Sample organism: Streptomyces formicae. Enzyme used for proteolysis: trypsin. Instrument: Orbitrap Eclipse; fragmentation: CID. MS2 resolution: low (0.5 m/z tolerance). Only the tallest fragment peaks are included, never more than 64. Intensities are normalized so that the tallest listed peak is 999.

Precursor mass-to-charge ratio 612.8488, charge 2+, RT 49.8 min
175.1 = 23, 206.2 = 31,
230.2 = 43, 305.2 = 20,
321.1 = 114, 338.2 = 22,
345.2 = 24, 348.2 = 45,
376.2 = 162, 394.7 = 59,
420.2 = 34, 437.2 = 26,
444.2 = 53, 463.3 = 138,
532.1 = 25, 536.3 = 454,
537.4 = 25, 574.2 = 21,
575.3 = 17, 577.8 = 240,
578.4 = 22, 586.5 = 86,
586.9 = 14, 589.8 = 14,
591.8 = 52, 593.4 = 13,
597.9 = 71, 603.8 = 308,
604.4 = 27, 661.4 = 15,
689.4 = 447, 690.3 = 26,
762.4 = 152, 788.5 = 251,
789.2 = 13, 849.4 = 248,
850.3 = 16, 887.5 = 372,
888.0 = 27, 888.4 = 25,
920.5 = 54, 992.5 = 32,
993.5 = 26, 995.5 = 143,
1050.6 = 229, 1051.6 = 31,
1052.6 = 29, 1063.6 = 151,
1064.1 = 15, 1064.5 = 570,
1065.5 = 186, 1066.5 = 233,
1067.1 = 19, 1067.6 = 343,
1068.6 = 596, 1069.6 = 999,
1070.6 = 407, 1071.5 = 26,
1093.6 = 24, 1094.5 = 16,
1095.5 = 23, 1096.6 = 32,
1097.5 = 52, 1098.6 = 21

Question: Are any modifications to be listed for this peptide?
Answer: Affirmative: a TMTpro tag on the N-terminus.

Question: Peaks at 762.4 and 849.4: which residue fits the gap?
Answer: The gap is 87.0, which matches serine (S), residue mass 87.0.

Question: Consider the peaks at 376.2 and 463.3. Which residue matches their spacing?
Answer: The two peaks differ by 87.1; this matches serine (S), residue mass 87.0.

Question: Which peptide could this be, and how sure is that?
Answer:
1) [+304.2071]-ASPEVVYR | confident

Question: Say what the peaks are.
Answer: 175.1: y1, 321.1: y2-NH3, 338.2: y2, 348.2: a1, 376.2: b1, 420.2: y3-NH3, 437.2: y3, 463.3: b2, 536.3: y4, 537.4: y4 iso1, 603.8: p-H2O^2, 689.4: b4, 690.3: b4 iso1, 762.4: y6, 788.5: b5, 849.4: y7, 850.3: y7 iso1, 887.5: b6, 1050.6: b7, 1051.6: b7 iso1

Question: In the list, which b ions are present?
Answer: b1, b2, b4, b5, b6 and b7.

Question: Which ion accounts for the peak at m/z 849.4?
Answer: The annotation at m/z 849.4 is y7, which stands for the last 7 residues (SPEVVYR), charge 1+.

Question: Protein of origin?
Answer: Polyketide cyclase/dehydrase (KY5_0844, A0A291Q2N0), residues 28 to 35.